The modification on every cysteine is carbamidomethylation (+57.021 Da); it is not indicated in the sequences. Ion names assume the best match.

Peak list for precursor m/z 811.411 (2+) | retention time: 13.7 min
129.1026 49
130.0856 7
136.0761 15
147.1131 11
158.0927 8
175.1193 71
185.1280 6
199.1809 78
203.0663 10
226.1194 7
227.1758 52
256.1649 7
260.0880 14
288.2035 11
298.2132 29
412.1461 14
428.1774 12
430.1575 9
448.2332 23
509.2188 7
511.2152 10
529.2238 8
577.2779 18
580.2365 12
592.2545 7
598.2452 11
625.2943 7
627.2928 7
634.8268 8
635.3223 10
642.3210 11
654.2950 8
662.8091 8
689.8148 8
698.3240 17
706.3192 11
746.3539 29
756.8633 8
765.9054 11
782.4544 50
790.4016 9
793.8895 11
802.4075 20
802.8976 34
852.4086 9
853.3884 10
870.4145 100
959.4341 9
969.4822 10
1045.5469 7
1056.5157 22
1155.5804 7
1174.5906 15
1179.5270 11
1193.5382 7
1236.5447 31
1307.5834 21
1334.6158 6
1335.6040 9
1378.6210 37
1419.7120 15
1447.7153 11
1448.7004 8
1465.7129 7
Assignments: 175.12 -> y1 | 288.20 -> y2 | 448.23 -> y3 | 577.28 -> y4 | 706.32 -> y5 | 627.29 -> y10(2+) | 662.81 -> y11(2+) | 698.32 -> y12(2+) | 227.18 -> b2 | 298.21 -> b3 | 1045.55 -> b10 | 1174.59 -> b11 | 1334.62 -> b12 | 1447.72 -> b13 | 158.09 -> y1-17 | 959.43 -> y7-17 | 1179.53 -> y9-17 | 1236.54 -> y10-17 | 1307.58 -> y11-17 | 654.30 -> y11-17(2+) | 1378.62 -> y12-17 | 689.81 -> y12-17(2+) | 746.35 -> y13-17(2+) | 199.18 -> a2 | 1419.71 -> a13 | 802.41 -> parent-18(2+) | 802.90 -> parent-17(2+) | 185.13 -> int. IA | 256.16 -> int. IAA | 136.08 -> imm(Y)
Putative IDs:
1. LIAAGGYNREECLR [0.99]
Cleavages seen: 8 of 13
Source protein: Influenza virus NS1A-binding protein (IVNS1ABP, Q9Y6Y0)
Position in protein: 370-383
Protein's organism: Homo sapiens
Precursor neutral mass: 1620.807 Da
Order not shown by the fragments: G5-R9

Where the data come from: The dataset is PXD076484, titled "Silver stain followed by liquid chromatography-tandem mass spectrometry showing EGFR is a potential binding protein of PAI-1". Derived from Homo sapiens. Digestion enzyme: trypsin. MS instrument: Q Exactive Plus | fragmentation: HCD.